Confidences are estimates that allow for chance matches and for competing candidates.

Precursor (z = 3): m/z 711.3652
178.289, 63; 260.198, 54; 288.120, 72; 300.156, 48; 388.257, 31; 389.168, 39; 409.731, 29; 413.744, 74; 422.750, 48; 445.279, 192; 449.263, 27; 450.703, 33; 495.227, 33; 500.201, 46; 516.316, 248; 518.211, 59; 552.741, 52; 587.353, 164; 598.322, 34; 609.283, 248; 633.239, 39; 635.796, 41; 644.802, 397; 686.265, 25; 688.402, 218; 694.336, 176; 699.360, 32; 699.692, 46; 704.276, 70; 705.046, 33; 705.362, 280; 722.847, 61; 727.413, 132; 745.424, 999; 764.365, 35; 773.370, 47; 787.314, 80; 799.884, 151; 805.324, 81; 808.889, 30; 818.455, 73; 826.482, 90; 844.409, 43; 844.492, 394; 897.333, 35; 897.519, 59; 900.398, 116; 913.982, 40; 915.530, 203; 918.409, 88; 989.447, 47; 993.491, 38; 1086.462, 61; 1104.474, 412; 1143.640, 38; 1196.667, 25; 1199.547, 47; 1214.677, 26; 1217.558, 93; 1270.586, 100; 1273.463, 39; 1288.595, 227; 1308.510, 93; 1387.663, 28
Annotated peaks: 260.198 -> y2; 288.120 -> b3; 300.156 -> int IAD; 388.257 -> y3; 389.168 -> b4; 413.744 -> y9-H2O²⁺; 422.750 -> y9²⁺; 445.279 -> y4; 449.263 -> y10-H2O²⁺; 500.201 -> b5-H2O; 516.316 -> y5; 518.211 -> b5; 587.353 -> y6; 633.239 -> b6; 686.265 -> b7-H2O; 688.402 -> y7; 704.276 -> b7; 705.362 -> p-H2O³⁺; 727.413 -> y8-H2O; 745.424 -> y8; 787.314 -> b8-H2O; 805.324 -> b8; 826.482 -> y9-H2O; 844.492 -> y9; 897.519 -> y10-H2O; 900.398 -> b9-H2O; 913.982 -> y19-H2O²⁺; 915.530 -> y10; 918.409 -> b9; 989.447 -> b10; 1086.462 -> b11-H2O; 1104.474 -> b11; 1143.640 -> y12; 1196.667 -> y13-H2O; 1199.547 -> b12-H2O; 1214.677 -> y13; 1217.558 -> b12; 1270.586 -> b13-H2O; 1288.595 -> b13; 1387.663 -> b14
Peptide matches:
- SGE(me)TEDATIADLAVGTAAGQIK | 85%
- something unlisted | 15%
Modifications: methylation on E3
Monoisotopic mass: 2131.0645 Da
Error: +4.4 ppm
Share of listed intensity explained: 73%
Bonds covered: 18 of 21
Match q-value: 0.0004
Protein match: Enolase (eno, P0A6Q1)
Measured neutral mass: 2131.074 Da

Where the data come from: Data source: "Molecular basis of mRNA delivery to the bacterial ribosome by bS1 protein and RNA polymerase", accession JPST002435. Source organism: Escherichia coli. The peptides come from proteins digested with trypsin. Acquisition: HCD on Orbitrap Fusion Lumos.